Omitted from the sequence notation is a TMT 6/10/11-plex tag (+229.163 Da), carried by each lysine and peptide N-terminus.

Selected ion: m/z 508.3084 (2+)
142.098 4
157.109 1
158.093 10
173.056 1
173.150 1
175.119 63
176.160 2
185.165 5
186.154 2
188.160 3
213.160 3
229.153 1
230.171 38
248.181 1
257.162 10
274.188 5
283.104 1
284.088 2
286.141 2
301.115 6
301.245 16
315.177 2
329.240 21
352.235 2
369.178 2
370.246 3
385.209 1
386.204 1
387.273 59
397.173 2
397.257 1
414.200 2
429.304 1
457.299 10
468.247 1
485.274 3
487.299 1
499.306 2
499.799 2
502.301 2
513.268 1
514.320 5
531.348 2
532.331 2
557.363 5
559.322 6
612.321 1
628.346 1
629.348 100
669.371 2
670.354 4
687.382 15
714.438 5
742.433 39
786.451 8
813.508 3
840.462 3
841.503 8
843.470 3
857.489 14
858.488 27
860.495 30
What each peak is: 175.119 is y(1)+ +R, 274.188 is y(2)+ +V, 387.273 is y(3)+ +L, 502.301 is y(4)+ +D, 559.322 is y(5)+ +G, 687.382 is y(6)+ +Q, 329.240 is b(1)+ +V, 457.299 is b(2)+ +Q, 514.320 is b(3)+ +G, 629.348 is b(4)+ +D, 742.433 is b(5)+ +L, 841.503 is b(6)+ +V, 157.109 is y(1)-H2O+, 158.093 is y(1)-NH3+, 257.162 is y(2)-NH3+, 370.246 is y(3)-NH3+, 485.274 is y(4)-NH3+, 669.371 is y(6)-H2O+, 670.354 is y(6)-NH3+, 612.321 is b(4)-NH3+, 301.245 is a(1)+, 429.304 is a(2)+, 714.438 is a(5)+, 813.508 is a(6)+, 499.306 is precursor-H2O++, 499.799 is precursor-NH3++, 173.056 is internal GD, 185.165 is internal LV-CO, 213.160 is internal LV, 286.141 is internal GDL, 301.115 is internal QGD, 385.209 is internal GDLV, 414.200 is internal QGDL, 230.171 is cleaved tag
Assignment: VQGDLVR
Estimated probability: 99%
Competing matches: none close
Molecular formula: C41[13C]4H79N12[15N]O13; Calculated mass: 1014.6025 Da; Protein: histidine--tRNA ligase (HisRS, Q8IQX8); Observed mass: 1014.602 Da; Residues whose order the peaks leave open: none

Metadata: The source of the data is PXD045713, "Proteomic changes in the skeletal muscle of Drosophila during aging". The sample originates from Drosophila melanogaster. Experimental condition: run type: fraction series; strain: w1118; material: thorax (skeletal muscle), male; mixed conditions: age 1 week and 8 weeks; fraction: 13. The protein sample was treated with trypsin for digestion. These are HCD spectra acquired on Orbitrap Fusion.